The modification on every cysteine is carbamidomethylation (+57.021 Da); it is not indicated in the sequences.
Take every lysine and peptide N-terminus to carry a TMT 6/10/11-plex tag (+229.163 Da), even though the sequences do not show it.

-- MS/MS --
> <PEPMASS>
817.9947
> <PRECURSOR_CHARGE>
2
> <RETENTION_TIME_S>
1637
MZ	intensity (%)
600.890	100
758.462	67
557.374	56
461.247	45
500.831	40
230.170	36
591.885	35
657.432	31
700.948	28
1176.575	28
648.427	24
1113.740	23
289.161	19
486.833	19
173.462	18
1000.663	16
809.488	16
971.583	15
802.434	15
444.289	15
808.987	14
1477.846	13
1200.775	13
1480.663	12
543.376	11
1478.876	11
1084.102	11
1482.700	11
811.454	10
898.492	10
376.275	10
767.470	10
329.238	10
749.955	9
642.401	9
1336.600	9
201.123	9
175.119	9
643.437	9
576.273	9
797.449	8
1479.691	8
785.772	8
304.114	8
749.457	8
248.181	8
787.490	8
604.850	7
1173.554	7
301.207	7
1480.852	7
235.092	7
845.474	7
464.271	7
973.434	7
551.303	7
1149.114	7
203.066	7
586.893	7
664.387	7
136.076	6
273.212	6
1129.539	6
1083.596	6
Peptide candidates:
#1 VKNSLLSLSDT | 98%
Modified residues: only the fixed ones
Elemental formula: C66[13C]8H129N15[15N]2O23
Calculated mass: 1633.9656 Da
Bond coverage: 7 of 10
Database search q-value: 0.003
From protein: Eukaryotic translation initiation factor 3 subunit M (EIF3M, Q7L2H7)
Protein positions: 364-374
Protein's organism: Homo sapiens
Order not shown by the fragments: K2-L5
Fragment assignments: int. SL 201.12; int. SD 203.07; intact tag 230.17; y2 235.09; y3-H2O 304.11; b1 329.24; b5^2 500.83; b6^2 557.37; b7-H2O^2 591.89; b7^2 600.89; b8-H2O^2 648.43; b8^2 657.43; b9^2 700.95; b10-H2O^2 749.46; b10-NH3^2 749.96; b10^2 758.46; p-H2O^2 808.99; p-H2O^2 iso1 809.49; b5 1000.66; b6 1113.74; b7 1200.78

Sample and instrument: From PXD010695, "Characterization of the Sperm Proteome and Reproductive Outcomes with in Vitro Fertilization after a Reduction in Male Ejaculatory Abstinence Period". This sample is of Homo sapiens origin. The sample: material: sperm from semen; clinical group: normal. The enzyme used for digestion was trypsin. Mass spectrometer: Orbitrap Fusion. Fragmentation method: HCD.